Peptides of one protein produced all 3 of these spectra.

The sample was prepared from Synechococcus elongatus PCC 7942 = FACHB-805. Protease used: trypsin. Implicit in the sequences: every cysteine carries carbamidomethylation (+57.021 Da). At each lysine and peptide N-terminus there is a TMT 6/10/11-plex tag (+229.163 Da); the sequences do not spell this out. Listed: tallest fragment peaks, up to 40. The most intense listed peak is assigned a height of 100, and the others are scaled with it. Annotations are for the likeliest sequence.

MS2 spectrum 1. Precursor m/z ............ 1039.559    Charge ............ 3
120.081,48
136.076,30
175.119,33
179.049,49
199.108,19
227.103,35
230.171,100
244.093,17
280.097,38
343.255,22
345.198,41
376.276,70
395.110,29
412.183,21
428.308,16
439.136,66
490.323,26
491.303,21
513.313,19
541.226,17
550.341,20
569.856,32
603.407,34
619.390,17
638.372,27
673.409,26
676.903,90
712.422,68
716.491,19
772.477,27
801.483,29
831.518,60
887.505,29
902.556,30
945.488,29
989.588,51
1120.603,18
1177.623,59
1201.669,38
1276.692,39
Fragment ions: 230.171 -> intact tag; 831.518 -> b5; 1177.623 -> y11; 989.588 -> b7; 120.081 -> imm. F; 1276.692 -> y12; 1201.669 -> b9; 603.407 -> b3; 175.119 -> y1; 902.556 -> b6; 801.483 -> y7; 490.323 -> b2; 343.255 -> b1; 412.183 -> PEGQ internal; 716.491 -> b4; 1120.603 -> y10; 541.226 -> PEGQE internal
Assignment: LFILDASPDPEGQEVVGGFDLSALIER (probable)

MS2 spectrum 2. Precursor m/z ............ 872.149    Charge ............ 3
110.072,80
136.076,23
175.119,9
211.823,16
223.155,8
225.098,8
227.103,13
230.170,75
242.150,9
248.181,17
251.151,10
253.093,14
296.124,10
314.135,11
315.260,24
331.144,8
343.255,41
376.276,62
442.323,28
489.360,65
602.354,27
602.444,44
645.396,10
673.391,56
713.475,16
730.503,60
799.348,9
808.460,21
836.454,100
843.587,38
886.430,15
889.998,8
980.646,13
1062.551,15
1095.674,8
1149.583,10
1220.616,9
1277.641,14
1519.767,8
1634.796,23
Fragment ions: 836.454 -> b5; 110.072 -> imm. H; 230.170 -> intact tag; 489.360 -> y2; 376.276 -> y1; 730.503 -> y4; 673.391 -> b4; 602.444 -> y3; 343.255 -> b1; 843.587 -> y5; 442.323 -> b2; 602.354 -> b3; 315.260 -> a1; 1634.796 -> b13; 136.076 -> imm. Y; 808.460 -> a5; 713.475 -> y4-NH3; 1062.551 -> b7; 886.430 -> b14²⁺; 1277.641 -> b10; 253.093 -> DH internal; 227.103 -> PE internal; 980.646 -> y6; 314.135 -> PES internal; 251.151 -> HL internal; 296.124 -> PES-H2O internal; 645.396 -> a4; 1149.583 -> b8; 242.150 -> LQ internal; 1220.616 -> b9; 225.098 -> DH-CO internal; 1095.674 -> y7; 223.155 -> HL-CO internal; 889.998 -> y14²⁺; 331.144 -> VCA internal; 1519.767 -> b12
Assignment: IVCAYPESAGLEDHLQIIK (confident)

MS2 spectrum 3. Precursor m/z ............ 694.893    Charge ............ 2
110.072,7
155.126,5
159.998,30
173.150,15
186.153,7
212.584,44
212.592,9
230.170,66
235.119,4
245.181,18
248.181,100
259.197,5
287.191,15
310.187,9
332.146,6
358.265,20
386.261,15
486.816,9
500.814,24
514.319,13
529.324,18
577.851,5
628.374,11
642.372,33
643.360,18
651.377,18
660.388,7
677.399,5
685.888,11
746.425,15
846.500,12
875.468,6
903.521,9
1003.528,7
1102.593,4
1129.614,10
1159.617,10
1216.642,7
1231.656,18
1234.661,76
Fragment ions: 230.170 -> intact tag; 642.372 -> b8²⁺; 500.814 -> b5²⁺; 358.265 -> a2; 529.324 -> b6²⁺; 643.360 -> b4; 746.425 -> y5; 386.261 -> b2; 287.191 -> b1; 514.319 -> b3; 685.888 -> precursor-H2O²⁺; 1003.528 -> y7; 332.146 -> y3; 875.468 -> y6; 259.197 -> a1; 577.851 -> b7²⁺; 1102.593 -> y8
Assignment: GVQEKGPES (confident)

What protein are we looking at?
Circadian clock oscillator protein KaiC (kaiC, Q79PF4).

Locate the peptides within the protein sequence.
LFILDASPDPEGQEVVGGFDLSALIER (103-129), IVCAYPESAGLEDHLQIIK (346-364), GVQEKGPES (511-519).

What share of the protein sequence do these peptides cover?
11%, that is 55 of 519 residues.